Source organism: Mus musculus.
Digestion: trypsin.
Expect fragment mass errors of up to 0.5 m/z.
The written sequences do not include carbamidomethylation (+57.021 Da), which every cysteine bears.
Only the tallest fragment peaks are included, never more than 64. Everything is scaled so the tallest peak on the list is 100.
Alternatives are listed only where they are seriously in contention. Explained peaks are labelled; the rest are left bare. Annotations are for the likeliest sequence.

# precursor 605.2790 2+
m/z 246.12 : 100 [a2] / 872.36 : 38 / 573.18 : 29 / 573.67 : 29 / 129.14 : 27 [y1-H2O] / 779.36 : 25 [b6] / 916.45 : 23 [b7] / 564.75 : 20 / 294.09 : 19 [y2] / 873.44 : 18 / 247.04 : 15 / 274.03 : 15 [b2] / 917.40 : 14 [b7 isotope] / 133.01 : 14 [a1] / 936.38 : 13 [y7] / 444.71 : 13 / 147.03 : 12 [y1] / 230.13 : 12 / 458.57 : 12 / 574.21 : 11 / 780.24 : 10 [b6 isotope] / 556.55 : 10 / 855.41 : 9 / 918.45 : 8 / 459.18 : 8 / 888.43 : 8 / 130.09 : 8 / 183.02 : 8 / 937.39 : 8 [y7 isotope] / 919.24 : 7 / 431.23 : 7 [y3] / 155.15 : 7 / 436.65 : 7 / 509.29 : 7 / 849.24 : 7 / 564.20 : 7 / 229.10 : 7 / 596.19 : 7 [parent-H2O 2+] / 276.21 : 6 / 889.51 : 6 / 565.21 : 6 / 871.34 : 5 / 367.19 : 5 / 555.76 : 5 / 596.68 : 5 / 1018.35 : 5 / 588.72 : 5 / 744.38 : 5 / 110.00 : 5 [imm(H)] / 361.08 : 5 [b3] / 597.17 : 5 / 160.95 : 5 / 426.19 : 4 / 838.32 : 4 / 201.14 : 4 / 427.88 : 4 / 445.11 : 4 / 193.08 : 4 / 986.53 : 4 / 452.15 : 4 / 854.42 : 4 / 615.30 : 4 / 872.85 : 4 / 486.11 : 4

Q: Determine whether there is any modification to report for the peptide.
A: Yes. The peptide carries the following: oxidation on M8.

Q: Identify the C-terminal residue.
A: Lysine, i.e. K.

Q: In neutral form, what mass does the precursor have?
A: Mass (neutral) 1208.543 Da, computed as (m/z − 1.00728) × 2.

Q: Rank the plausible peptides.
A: CISFRDHM(ox)K, 99%

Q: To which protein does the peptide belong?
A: Serotransferrin (Tf, Q921I1), residues 38 to 46 (shared; other genes: 1).

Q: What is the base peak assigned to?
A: The m/z 246.12 peak is a2, meaning the first 2 residues (CI), charge 1+, minus CO.

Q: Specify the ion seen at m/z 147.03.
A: Peak at m/z 147.03, assigned y1: the last residue (K), charge 1+.

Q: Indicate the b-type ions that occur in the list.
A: b2, b3, b6 and b7.